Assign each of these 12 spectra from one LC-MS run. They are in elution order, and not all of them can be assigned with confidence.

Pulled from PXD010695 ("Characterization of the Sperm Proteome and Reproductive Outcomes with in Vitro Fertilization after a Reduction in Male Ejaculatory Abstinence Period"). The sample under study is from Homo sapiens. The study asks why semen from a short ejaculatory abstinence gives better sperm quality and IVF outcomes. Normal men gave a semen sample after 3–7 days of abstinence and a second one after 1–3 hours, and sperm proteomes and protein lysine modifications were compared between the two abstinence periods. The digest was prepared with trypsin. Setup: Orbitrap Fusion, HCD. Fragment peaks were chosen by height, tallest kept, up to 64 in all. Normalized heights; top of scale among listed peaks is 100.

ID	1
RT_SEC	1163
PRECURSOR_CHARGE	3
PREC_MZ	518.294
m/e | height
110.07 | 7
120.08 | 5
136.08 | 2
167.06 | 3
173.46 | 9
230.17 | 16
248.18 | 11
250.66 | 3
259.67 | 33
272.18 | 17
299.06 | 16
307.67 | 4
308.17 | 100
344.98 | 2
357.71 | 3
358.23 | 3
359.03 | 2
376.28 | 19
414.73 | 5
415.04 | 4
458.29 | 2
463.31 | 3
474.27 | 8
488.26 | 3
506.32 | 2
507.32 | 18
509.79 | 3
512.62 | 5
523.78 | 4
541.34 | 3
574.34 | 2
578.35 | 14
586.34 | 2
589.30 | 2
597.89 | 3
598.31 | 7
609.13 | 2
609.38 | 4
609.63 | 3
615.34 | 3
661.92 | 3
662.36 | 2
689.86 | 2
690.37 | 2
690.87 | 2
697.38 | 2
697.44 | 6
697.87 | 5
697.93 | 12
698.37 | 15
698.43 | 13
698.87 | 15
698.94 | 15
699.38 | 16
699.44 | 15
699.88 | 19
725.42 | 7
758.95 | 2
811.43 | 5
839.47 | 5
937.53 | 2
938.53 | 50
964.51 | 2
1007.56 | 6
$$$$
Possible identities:
1. [+229.1629]-NRN[+0.9840]VNFAMK[+229.1629] - fairly confident
Explained intensity: 47%
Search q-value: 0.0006
Fragment annotation:
b3++ 308.17
y6 938.53
y1 376.28
y2 507.32
intact tag 230.17
y3 578.35
b3-NH3 598.31
y4 725.42
b5-NH3 811.43
y5 839.47
imm. F 120.08
parent-NH3+++ 512.62
b5++ 414.73
b7++ 523.78
b3 615.34
b4++ 357.71
b6++ 488.26
b2++ 250.66
b4-NH3 697.38
b8++ 589.30

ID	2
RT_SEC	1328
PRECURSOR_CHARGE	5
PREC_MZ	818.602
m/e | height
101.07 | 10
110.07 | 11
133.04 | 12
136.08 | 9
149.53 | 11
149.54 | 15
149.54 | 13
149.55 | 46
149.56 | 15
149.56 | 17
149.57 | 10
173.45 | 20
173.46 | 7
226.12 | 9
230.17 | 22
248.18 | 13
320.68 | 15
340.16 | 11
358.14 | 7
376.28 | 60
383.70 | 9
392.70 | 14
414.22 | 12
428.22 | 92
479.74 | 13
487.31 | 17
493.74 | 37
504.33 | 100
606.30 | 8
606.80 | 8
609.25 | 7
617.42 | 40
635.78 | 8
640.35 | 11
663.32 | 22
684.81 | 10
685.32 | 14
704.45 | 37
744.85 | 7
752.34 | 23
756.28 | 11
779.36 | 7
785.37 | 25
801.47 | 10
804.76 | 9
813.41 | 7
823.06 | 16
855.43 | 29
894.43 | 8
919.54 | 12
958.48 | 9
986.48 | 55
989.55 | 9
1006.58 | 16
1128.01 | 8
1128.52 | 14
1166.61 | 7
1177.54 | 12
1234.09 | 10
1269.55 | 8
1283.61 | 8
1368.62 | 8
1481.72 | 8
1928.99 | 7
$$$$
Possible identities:
1. [+229.1629]-C[+57.0215]IHSGAMPQNYQDSLGHEVIVNNQC[+57.0215]STNSLQK[+229.1629] selected as M+1 - tentative
2. [+229.1629]-C[+57.0215]IHSGAMPQNYQDSLGHEVIVNN[+0.9840]QC[+57.0215]STNSLQK[+229.1629] - doubtful
3. [+229.1629]-C[+57.0215]IHSGAMPQNYQDSLGHEVIVN[+0.9840]NQC[+57.0215]STNSLQK[+229.1629] - doubtful
Deamidation and a 13C precursor both add about 1 Da.
Fragment annotation, taking the likeliest candidate:
y2 504.33
b6++ 428.22
y1 376.28
b7 986.48
y3 617.42
y4 704.45
b7++ 493.74
b6 855.43
b19+++ 785.37
b18+++ 752.34
b10++ 663.32
intact tag 230.17
y2-NH3 487.31
y7 1006.58
b20+++ 823.06
b3++ 320.68
b18++ isotope 1128.52
b5++ 392.70
b19++ 1177.54
y6 919.54
imm. C(cam) 133.04
internal PQN 340.16
imm. H 110.07
b3 640.35
b20++ 1234.09
y5-NH3 801.47
imm. Q 101.07
imm. Y 136.08
a7 958.48
b5-H2O++ 383.70
internal PQ 226.12
y7-NH3 989.55
b18++ 1128.01
b9++ isotope 606.80
b21++ 1283.61
b9++ 606.30
b11++ 744.85
y8 1166.61

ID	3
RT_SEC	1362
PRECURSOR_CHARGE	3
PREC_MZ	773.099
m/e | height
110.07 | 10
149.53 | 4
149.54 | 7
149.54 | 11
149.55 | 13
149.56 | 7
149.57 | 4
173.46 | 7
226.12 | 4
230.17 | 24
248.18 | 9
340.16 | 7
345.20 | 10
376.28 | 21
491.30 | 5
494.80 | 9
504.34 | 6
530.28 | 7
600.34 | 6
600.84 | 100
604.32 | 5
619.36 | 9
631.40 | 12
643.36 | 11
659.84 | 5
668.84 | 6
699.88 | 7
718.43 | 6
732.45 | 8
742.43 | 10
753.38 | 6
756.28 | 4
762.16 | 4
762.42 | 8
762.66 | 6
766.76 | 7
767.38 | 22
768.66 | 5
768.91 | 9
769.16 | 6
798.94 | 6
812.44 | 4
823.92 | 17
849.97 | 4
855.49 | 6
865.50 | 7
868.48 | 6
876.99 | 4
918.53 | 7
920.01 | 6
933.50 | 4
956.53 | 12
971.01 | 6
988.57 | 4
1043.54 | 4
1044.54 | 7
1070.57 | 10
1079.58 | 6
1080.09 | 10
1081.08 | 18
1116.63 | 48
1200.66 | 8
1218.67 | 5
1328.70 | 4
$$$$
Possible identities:
1. [+229.1629]-SAEK[+229.1629]NPDPTWLQDK[+229.1629] selected as M+1 - confident
Explained intensity: 41%
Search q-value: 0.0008
Fragment annotation:
b7++ 600.84
y7 1116.63
intact tag 230.17
y1 376.28
y3 619.36
b5++ 494.80
y4 732.45
b7 1200.66
y5 918.53
parent-H2O+++ 766.76
b9++ 699.88
b13++ 971.01
y2 491.30
y9 1328.70

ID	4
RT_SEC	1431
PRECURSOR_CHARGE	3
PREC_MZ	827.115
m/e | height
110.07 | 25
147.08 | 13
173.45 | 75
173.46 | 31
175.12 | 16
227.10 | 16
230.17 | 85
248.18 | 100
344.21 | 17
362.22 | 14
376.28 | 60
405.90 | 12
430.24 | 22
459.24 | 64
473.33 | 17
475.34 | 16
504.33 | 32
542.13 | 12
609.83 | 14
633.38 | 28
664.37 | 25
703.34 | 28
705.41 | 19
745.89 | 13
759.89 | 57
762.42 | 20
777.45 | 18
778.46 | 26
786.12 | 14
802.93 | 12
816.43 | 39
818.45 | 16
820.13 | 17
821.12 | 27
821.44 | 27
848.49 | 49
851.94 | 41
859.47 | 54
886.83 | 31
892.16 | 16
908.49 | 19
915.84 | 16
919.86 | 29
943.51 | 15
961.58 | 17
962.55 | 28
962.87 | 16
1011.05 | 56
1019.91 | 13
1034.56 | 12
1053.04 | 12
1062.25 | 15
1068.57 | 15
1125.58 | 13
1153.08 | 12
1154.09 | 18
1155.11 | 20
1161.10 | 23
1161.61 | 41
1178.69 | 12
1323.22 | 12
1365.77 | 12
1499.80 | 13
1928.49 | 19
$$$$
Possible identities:
1. [+229.1629]-NN[+0.9840]C[+57.0215]GK[+229.1629]NEELIALC[+57.0215]QK[+229.1629] - confident
Explained intensity: 40%
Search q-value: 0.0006
Fragment annotation:
intact tag 230.17
b2 459.24
y1 376.28
b9++ 759.89
y13++ 1011.05
y5 848.49
b11++ 851.94
b10++ 816.43
y2 504.33
b8++ 703.34
parent-H2O+++ 821.12
parent-NH3+++ 821.44
y3 664.37
b12++ 908.49
y4 777.45
y6 961.58
b1 344.21
y14++ 1068.57

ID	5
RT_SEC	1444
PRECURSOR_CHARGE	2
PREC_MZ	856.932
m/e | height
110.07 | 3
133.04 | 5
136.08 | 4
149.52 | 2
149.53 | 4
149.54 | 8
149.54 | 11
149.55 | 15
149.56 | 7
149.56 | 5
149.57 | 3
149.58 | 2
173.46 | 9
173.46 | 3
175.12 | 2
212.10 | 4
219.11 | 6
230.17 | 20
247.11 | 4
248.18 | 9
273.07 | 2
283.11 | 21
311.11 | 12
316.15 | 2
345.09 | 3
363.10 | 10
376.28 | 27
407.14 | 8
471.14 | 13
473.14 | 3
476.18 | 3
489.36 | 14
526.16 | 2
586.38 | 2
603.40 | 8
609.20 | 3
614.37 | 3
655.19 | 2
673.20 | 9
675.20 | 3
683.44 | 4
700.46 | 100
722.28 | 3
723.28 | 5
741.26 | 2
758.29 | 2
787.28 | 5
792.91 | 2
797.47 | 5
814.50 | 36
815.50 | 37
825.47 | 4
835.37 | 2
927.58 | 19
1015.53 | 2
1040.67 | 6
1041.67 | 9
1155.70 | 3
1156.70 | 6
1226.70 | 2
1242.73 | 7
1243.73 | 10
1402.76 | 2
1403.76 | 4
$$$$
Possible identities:
1. M[+15.9949]YC[+57.0215]SDLLNPNLK[+229.1629] - confident
Explained intensity: 72%
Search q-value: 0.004
Fragment annotation:
y4 700.46
y5 isotope 815.50
y5 814.50
y1 376.28
a2 283.11
intact tag 230.17
y6 927.58
y2 489.36
b3 471.14
b2 311.11
internal C[+57.0215]SD 363.10
b5 673.20
y3 603.40
b3-CH4SO 407.14
y9 1242.73
y7 1040.67
imm. C(cam) 133.04
y5-NH3 797.47
y4-NH3 683.44
internal NP 212.10
b2-CH4SO 247.11
imm. Y 136.08
internal C[+57.0215]SDL 476.18
internal C[+57.0215]SD-H2O 345.09
y8 1155.70
b5-CH4SO 609.20
b6-CH4SO 722.28
b5-H2O 655.19
internal SDL 316.15
internal YC[+57.0215]SD 526.16
y3-NH3 586.38
b7-CH4SO 835.37
y10 1402.76

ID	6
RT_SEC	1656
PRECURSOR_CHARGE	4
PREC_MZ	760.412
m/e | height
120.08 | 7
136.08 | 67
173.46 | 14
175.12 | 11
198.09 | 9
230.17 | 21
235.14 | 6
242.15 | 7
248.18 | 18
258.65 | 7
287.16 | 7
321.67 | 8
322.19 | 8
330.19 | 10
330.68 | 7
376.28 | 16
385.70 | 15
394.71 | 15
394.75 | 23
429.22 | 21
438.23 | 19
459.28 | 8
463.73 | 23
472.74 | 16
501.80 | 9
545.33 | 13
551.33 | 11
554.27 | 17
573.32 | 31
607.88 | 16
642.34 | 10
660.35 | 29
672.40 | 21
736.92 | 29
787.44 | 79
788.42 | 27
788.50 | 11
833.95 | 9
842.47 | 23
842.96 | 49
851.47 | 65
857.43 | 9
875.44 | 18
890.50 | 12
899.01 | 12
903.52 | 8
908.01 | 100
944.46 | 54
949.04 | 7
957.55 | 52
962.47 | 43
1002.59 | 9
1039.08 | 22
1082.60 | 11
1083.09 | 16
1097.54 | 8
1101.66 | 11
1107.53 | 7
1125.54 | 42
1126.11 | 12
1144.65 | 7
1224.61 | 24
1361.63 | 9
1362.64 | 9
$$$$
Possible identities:
1. [+229.1629]-TQGGSQSSYVLQTEELVVN[+0.9840]K[+229.1629]QQR - confident
Explained intensity: 77%
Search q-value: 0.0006
Fragment annotation:
y13++ 908.01
y11++ 787.44
imm. Y 136.08
y12++ 851.47
b8-H2O 944.46
y14++ 957.55
y12-NH3++ 842.96
b8 962.47
b9 1125.54
b4 573.32
b5 660.35
y10++ 736.92
b6 788.42
b10 1224.61
y12-H2O++ 842.47
y4++ 394.75
y15++ 1039.08
intact tag 230.17
y9++ 672.40
b7 875.44
y8++ 607.88
y16++ isotope 1083.09
y17++ 1126.11
y13-H2O++ 899.01
y7++ 551.33
y16++ 1082.60
y4 788.50
y7 1101.66
y1 175.12
b5-H2O 642.34
y6++ 501.80
y6 1002.59
b7-H2O 857.43
a9 1097.54
y5 903.52
b2 459.28
y14-NH3++ 949.04
internal LQ 242.15
b9-H2O 1107.53

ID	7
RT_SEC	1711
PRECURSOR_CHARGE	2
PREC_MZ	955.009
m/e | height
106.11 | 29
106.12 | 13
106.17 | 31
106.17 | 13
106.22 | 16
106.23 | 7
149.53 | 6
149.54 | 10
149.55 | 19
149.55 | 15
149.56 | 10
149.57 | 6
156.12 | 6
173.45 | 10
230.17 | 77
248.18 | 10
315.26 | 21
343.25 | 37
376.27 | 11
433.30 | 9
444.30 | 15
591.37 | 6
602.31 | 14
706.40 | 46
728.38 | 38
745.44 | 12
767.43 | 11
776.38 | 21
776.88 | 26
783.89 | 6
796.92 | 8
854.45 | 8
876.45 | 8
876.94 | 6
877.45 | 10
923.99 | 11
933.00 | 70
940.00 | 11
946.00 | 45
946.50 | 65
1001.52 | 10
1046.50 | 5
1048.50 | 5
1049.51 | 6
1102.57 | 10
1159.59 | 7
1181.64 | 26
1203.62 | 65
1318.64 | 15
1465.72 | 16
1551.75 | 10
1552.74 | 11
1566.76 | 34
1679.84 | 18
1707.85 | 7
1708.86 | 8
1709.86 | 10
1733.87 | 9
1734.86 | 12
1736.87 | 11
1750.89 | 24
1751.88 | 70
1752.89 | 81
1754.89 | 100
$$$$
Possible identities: not identified

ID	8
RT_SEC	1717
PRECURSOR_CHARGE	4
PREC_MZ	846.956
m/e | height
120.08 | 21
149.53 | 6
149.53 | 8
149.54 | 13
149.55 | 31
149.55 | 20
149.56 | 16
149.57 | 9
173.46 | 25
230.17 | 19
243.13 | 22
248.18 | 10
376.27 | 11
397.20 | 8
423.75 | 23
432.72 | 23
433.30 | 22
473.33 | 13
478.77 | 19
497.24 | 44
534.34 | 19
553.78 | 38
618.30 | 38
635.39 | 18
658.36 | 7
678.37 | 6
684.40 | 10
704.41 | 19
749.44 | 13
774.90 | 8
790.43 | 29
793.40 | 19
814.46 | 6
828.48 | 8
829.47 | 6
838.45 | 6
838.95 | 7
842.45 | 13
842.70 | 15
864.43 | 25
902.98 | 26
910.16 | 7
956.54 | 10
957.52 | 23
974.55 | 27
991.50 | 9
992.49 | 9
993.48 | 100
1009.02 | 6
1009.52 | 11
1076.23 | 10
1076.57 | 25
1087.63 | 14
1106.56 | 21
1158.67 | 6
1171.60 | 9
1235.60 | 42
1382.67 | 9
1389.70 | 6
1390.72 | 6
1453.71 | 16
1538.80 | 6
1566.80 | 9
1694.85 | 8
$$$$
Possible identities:
1. [+229.1629]-ALEDFADNIK[+229.1629]NDPDK[+229.1629]EYNMPK[+229.1629] selected as M+1 - fairly confident
Explained intensity: 37%
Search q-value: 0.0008
Fragment annotation:
y6-NH3 993.48
y6-NH3++ 497.24
y9++ 790.43
b12++ 902.98
y5-NH3 864.43
y5-NH3++ 432.72
imm. F 120.08
intact tag 230.17
parent-NH3++++ isotope 842.70
y2 473.33
parent-NH3++++ 842.45
b14++ isotope 1009.52
y1 376.27
y7++ 684.40
b7 991.50
y10 1694.85
b4 658.36
y10-H2O++ 838.95
b14++ 1009.02
b18++ 1390.72

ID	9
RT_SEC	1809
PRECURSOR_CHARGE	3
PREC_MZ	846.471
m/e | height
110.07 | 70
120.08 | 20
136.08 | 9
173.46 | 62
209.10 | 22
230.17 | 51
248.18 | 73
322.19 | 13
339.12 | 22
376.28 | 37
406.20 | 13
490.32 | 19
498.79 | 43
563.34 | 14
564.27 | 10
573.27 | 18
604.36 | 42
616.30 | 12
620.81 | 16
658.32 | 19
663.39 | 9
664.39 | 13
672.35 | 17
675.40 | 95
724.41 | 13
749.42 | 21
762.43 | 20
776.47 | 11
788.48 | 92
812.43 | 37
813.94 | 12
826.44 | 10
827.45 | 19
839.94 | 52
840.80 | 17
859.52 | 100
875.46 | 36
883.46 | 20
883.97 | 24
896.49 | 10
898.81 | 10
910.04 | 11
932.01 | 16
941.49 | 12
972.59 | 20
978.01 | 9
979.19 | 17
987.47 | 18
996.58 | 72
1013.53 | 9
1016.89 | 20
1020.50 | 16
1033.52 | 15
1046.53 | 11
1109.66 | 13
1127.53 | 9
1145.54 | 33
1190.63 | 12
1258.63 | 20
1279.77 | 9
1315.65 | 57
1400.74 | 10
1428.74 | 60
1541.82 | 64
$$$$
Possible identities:
1. [+229.1629]-Q[-17.0265]TISNAC[+57.0215]GTIGLIHAIANNK[+229.1629] - tentative
2. [+229.1629]-QTISN[-17.0265]AC[+57.0215]GTIGLIHAIANNK[+229.1629] - doubtful
The peaks do not settle the modification site.
Fragment annotation, taking the likeliest candidate:
y6 859.52
y4 675.40
y5 788.48
y7 996.58
imm. H 110.07
b13 1541.82
b12 1428.74
b11 1315.65
b14++ 839.94
intact tag 230.17
y7++ 498.79
y3 604.36
y1 376.28
b15++ 875.46
b9 1145.54
internal HA 209.10
b10 1258.63
b6 827.45
y2 490.32
b7 987.47
parent-NH3+++ 840.80
b16++ 932.01
internal IHA 322.19
y8 1109.66
a12 1400.74
y10 1279.77
b9-H2O 1127.53

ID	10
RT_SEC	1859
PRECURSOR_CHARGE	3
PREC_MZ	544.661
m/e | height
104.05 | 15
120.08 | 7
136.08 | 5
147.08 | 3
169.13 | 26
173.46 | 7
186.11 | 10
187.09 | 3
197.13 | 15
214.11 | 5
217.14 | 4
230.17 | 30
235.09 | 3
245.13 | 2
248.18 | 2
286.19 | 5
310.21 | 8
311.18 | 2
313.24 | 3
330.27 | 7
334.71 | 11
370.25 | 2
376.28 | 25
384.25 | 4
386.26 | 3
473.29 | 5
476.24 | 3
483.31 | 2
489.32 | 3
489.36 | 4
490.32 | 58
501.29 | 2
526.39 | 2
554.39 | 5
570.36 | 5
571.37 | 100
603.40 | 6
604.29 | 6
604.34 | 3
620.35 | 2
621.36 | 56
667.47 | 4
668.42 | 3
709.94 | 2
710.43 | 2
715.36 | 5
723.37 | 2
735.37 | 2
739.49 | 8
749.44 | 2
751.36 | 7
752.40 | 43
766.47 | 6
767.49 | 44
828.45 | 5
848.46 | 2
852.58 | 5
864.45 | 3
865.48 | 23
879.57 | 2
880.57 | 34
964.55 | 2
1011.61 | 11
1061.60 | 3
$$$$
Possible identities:
1. [+229.1629]-IK[+100.0160]PVLMMNK[+229.1629] - fairly confident
Explained intensity: 80%
Fragment annotation:
b2 571.37
y2 490.32
y3 621.36
b4 767.49
y4 752.40
b5 880.57
intact tag 230.17
internal PV-CO 169.13
y1 376.28
y5 865.48
internal PV 197.13
imm. M 104.05
b3++ 334.71
b6 1011.61
a4 739.49
internal PVL 310.21
y2-NH3 473.29
a5 852.58
b2++ 286.19
internal LM-CO 217.14
b4++ 384.25
y7 1061.60
y3-NH3 604.34
b3 668.42
y3++ 311.18
internal LM 245.13
y6 964.55
y5-NH3 848.46
y4-NH3 735.37

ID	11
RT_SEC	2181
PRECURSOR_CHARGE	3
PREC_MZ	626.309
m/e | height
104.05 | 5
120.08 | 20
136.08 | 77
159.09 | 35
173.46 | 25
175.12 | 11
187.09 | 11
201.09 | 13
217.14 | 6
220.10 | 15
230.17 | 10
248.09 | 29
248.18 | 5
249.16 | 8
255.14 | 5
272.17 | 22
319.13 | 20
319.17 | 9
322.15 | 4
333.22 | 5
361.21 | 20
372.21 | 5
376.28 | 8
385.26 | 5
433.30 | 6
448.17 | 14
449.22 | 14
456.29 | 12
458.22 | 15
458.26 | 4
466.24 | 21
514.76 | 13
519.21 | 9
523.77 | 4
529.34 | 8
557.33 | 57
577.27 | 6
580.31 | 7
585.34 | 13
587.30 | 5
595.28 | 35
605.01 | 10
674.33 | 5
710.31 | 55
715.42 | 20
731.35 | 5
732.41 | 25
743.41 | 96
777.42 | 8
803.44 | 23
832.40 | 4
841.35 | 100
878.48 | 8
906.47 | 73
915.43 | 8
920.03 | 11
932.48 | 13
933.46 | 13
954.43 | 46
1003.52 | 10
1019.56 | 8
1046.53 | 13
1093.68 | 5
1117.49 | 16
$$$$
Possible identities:
1. [+229.1629]-MPVWYIM[+15.9949]DEFGSR selected as M+1 - confident
Explained intensity: 50%
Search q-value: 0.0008
Fragment annotation:
b4 743.41
imm. Y 136.08
b5 906.47
b3 557.33
y6 710.31
imm. W 159.09
y5 595.28
y4 466.24
imm. F 120.08
a4 715.42
b1 361.21
y4-NH3 449.22
y1 175.12
intact tag 230.17
y3 319.17
b6 1019.56
a3 529.34
a5 878.48
y5-H2O 577.27
a1 333.22
imm. M 104.05
b2 458.26

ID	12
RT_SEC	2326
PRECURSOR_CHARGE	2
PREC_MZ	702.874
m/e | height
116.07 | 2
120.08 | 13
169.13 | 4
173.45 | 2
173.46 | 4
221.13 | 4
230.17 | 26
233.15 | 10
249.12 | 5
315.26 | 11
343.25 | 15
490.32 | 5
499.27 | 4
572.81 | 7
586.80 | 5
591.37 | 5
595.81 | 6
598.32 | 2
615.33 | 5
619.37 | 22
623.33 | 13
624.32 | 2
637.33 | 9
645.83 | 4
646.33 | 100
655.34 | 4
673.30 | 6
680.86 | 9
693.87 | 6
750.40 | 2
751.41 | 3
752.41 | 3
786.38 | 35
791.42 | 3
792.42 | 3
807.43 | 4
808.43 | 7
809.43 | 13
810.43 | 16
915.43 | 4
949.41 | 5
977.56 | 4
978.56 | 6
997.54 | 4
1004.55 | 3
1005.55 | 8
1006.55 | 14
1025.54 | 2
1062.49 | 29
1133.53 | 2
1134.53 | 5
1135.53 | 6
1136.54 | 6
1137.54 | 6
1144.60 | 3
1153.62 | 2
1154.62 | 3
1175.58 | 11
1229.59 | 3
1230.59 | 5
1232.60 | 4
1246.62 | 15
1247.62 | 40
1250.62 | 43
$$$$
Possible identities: no confident match